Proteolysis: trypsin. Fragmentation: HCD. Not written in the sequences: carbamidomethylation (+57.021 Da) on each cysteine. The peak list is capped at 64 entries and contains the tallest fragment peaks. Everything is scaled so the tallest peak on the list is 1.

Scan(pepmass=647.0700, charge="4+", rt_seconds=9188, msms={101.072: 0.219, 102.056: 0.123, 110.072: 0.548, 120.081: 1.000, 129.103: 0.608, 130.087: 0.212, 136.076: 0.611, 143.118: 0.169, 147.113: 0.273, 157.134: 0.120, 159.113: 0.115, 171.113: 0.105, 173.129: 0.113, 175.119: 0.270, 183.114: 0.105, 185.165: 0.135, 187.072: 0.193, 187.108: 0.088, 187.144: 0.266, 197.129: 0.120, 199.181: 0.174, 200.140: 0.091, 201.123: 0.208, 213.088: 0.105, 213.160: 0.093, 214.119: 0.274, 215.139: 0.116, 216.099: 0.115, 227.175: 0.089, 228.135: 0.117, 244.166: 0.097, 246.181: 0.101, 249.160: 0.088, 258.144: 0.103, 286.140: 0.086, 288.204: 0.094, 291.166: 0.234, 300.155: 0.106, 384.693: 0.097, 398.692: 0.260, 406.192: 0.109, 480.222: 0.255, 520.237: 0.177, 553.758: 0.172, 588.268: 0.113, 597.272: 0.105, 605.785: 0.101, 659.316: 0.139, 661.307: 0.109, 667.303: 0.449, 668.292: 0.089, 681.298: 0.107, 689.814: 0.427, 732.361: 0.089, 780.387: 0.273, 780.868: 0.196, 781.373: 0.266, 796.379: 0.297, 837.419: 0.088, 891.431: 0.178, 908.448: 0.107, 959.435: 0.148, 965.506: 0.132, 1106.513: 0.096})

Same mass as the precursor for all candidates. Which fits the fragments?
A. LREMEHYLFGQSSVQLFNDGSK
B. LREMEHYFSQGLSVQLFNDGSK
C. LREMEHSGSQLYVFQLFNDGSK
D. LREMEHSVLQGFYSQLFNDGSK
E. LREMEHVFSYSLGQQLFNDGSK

Option B. Matches (b and y ions) = 12 for A, 17 for B, 10 for C, 10 for D and 10 for E.

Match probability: 99%
Fragment ions: 147.113 = y1 +K, 291.166 = y3 +GS, 406.192 = y4 +D, 520.237 = y5 +N, 667.303 = y6 +F, 780.387 = y7 +L, 908.448 = y8 +Q, 659.316 = b5, 796.379 = b6 +H, 398.692 = b6^2, 959.435 = b7 +Y, 480.222 = b7^2, 1106.513 = b8 +F, 553.758 = b8^2, 597.272 = b9^2 +S, 661.307 = b10^2 +Q, 689.814 = b11^2 +G, 129.103 = y1-H2O, 130.087 = y1-NH3, 891.431 = y8-NH3, 588.268 = b9-H2O^2, 681.298 = b11-NH3^2, 780.868 = b13-H2O^2, 143.118 = int(GL-CO), 159.113 = int(SV-CO), 171.113 = int(GL), 173.129 = int(LS-CO), 183.114 = int(LS-H2O), 187.108 = int(SV), 200.140 = int(VQ-CO), 201.123 = int(LS), 216.099 = int(SQ), 228.135 = int(VQ), 258.144 = int(GLS), 101.072 = imm(Q), 102.056 = imm(E), 110.072 = imm(H), 120.081 = imm(F), 136.076 = imm(Y), 781.373 = b13-H2O^2 M+1